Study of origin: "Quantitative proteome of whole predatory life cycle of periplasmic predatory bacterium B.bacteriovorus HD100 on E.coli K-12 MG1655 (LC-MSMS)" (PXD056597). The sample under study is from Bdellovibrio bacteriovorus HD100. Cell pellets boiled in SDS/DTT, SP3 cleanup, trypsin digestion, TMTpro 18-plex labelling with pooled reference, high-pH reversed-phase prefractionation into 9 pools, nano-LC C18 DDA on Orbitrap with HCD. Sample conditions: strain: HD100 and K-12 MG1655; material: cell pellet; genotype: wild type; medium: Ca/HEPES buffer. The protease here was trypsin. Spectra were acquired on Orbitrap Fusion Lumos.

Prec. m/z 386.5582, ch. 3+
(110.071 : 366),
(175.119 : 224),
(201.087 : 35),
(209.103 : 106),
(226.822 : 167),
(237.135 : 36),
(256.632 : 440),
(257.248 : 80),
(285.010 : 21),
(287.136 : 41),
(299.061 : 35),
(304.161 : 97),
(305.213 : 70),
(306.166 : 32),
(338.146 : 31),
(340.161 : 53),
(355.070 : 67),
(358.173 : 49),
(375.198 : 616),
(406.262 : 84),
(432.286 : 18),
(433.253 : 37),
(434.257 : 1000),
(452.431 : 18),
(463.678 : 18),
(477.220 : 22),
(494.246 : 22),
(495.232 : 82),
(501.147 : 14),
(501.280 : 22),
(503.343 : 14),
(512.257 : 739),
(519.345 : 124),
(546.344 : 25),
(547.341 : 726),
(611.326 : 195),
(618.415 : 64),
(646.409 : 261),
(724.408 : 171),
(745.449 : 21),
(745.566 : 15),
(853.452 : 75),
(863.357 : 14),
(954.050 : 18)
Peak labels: 175.119 -> y1 +R | 304.161 -> y2 +E | 375.198 -> y3 +A | 512.257 -> y4 +H | 256.632 -> y4 2+ | 611.326 -> y5 +V | 306.166 -> y5 2+ | 724.408 -> y6 +L | 434.257 -> b1 +[TMTpro]-E | 547.341 -> b2 +L | 646.409 -> b3 +V | 287.136 -> y2-NH3 | 358.173 -> y3-NH3 | 494.246 -> y4-H2O | 495.232 -> y4-NH3 | 406.262 -> a1 | 519.345 -> a2 | 618.415 -> a3 | 201.087 -> AE internal | 209.103 -> HA internal | 237.135 -> VH internal | 338.146 -> HAE internal | 110.071 -> immonium H | 305.213 -> cleaved tag
Top candidate: [TMTpro]-ELVHAER (confidence 99%)
Modifications: a TMTpro tag on the N-terminus
Formula: C44[13C]7H85N13[15N]2O15
Theoretical neutral mass: 1156.6525 Da
Bonds covered: 6 of 6
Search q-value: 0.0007
From protein: Zinc finger DksA/TraR C4-type domain-containing protein (Bd3874, Q6MGQ0)
Protein positions: 34-40
Species: Bdellovibrio bacteriovorus
Neutral mass: 1156.653 Da
Order not shown by the fragments: none